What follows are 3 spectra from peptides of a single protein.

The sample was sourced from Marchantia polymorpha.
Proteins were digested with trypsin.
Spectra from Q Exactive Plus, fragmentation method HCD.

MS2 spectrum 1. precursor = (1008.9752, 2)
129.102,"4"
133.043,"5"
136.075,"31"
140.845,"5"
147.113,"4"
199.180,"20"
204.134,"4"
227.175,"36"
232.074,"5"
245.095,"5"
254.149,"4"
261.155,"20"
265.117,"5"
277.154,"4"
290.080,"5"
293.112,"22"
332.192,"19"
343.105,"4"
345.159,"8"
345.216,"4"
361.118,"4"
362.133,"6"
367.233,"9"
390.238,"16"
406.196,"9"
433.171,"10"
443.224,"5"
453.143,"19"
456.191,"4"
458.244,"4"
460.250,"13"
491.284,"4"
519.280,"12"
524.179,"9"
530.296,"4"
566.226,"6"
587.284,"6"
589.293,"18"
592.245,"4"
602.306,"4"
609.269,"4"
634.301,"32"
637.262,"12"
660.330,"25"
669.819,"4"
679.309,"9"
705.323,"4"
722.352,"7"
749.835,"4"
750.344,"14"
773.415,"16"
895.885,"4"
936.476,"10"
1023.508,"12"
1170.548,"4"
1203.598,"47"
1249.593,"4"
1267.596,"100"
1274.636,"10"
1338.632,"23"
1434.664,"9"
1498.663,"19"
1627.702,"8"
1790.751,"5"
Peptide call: LLYEC[+57.0215]APM[+15.9949]SYLAEQAGGK
Probability: 0.99
Close rivals: none
Labelled peaks: 129.102 = y_1-H2O | 133.043 = Imm-C(cam) | 136.075 = Imm-Y | 147.113 = y_1 | 199.180 = a_2 | 204.134 = y_2 | 227.175 = b_2 | 232.074 = internal C[+57.0215]A | 245.095 = internal PM[+15.9949] | 261.155 = y_3 | 265.117 = internal YE-CO | 277.154 = internal LY | 290.080 = internal EC[+57.0215] | 293.112 = internal YE | 332.192 = y_4 | 343.105 = internal EC[+57.0215]A-H2O | 361.118 = internal EC[+57.0215]A | 390.238 = b_3 | 406.196 = internal LYE | 443.224 = y_5-NH3 | 453.143 = internal YEC[+57.0215] | 460.250 = y_5 | 491.284 = a_4 | 519.280 = b_4 | 524.179 = internal YEC[+57.0215]A | 566.226 = internal LYEC[+57.0215] | 589.293 = y_6 | 602.306 = y_12-CH4SO(2+) | 634.301 = y_12(2+) | 660.330 = y_7 | 669.819 = y_13(2+) | 679.309 = b_5 | 722.352 = a_6 | 749.835 = y_14(2+) | 750.344 = b_6 | 773.415 = y_8 | 895.885 = y_16(2+) | 936.476 = y_9 | 1023.508 = y_10 | 1170.548 = y_11 | 1203.598 = y_12-CH4SO | 1249.593 = y_12-H2O | 1267.596 = y_12 | 1274.636 = y_13-CH4SO | 1338.632 = y_13 | 1434.664 = y_14-CH4SO | 1498.663 = y_14 | 1627.702 = y_15

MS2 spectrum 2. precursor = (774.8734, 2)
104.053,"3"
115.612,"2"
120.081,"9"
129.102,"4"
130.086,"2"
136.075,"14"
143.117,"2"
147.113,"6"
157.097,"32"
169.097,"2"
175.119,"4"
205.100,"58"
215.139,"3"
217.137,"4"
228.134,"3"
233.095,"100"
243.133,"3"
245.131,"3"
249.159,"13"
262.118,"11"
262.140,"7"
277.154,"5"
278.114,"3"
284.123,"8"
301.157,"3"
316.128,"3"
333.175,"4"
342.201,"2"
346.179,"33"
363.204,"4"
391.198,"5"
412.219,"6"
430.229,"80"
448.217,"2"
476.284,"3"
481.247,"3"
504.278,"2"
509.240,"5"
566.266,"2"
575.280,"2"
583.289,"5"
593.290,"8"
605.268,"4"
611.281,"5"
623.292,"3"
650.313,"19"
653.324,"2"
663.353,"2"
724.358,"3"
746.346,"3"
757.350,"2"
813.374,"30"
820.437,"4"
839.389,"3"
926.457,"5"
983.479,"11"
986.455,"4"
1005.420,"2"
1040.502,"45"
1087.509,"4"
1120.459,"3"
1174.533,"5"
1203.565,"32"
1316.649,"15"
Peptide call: TMLYGGIYGYPADK
Probability: 0.99
Close rivals: none
Labelled peaks: 104.053 = Imm-M | 129.102 = y_1-H2O | 130.086 = y_1-NH3 | 136.075 = Imm-Y | 147.113 = y_1 | 169.097 = internal PA | 205.100 = a_2 | 217.137 = internal ML-CO | 228.134 = internal GGI | 233.095 = b_2 | 245.131 = internal ML | 249.159 = internal LY-CO | 262.140 = y_2 | 277.154 = internal LY | 278.114 = internal YGG | 284.123 = internal PAD | 333.175 = y_3 | 346.179 = b_3 | 391.198 = internal LYGG | 412.219 = y_4-H2O | 430.229 = y_4 | 481.247 = a_4 | 509.240 = b_4 | 566.266 = b_5 | 575.280 = y_5-H2O | 593.290 = y_5 | 605.268 = b_6-H2O | 623.292 = b_6 | 650.313 = y_6 | 724.358 = y_13(2+) | 813.374 = y_7 | 926.457 = y_8 | 983.479 = y_9 | 1040.502 = y_10 | 1203.565 = y_11 | 1316.649 = y_12

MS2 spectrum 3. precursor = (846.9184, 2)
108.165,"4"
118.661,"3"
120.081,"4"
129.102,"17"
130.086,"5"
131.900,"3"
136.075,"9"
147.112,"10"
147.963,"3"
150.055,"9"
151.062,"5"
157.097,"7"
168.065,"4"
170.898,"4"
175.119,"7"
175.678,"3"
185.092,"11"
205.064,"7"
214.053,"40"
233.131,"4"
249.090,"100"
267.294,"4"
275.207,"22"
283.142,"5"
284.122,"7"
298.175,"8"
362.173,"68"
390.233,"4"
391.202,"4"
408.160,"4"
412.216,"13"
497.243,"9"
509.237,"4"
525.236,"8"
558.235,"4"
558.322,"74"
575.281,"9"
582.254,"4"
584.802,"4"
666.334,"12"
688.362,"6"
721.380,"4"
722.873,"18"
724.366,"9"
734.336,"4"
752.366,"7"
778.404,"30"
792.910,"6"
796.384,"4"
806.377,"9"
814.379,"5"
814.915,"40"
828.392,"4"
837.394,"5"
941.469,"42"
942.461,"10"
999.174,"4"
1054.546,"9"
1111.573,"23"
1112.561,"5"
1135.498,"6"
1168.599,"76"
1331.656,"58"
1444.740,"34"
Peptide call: TM[+15.9949]LYGGIYGYPADKK
Probability: 0.99
Close rivals: none
Labelled peaks: 129.102 = y_1-H2O | 130.086 = y_1-NH3 | 136.075 = Imm-Y | 147.112 = y_1 | 185.092 = b_2-CH4SO | 249.090 = b_2 | 275.207 = y_2 | 284.122 = internal PAD | 298.175 = b_3-CH4SO | 362.173 = b_3 | 390.233 = y_3 | 412.216 = internal PADK | 497.243 = a_4 | 525.236 = b_4 | 558.322 = y_5 | 575.281 = b_6-CH4SO | 582.254 = b_5 | 584.802 = y_11(2+) | 666.334 = y_12(2+) | 688.362 = b_7-CH4SO | 721.380 = y_6 | 722.873 = y_13(2+) | 724.366 = a_7 | 752.366 = b_7 | 778.404 = y_7 | 796.384 = y_14(2+) | 814.915 = parent-CH4SO(2+) | 941.469 = y_8 | 1054.546 = y_9 | 1111.573 = y_10 | 1135.498 = b_10 | 1168.599 = y_11 | 1331.656 = y_12 | 1444.740 = y_13

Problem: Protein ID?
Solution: fructose-bisphosphatase (AXG93_2015s1180, A0A176W444).

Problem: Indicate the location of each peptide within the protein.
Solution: TMLYGGIYGYPADK (353-366), TMLYGGIYGYPADKK (353-367), LLYECAPMSYLAEQAGGK (375-392).

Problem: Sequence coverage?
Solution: 33 of 431 residues; coverage 8%.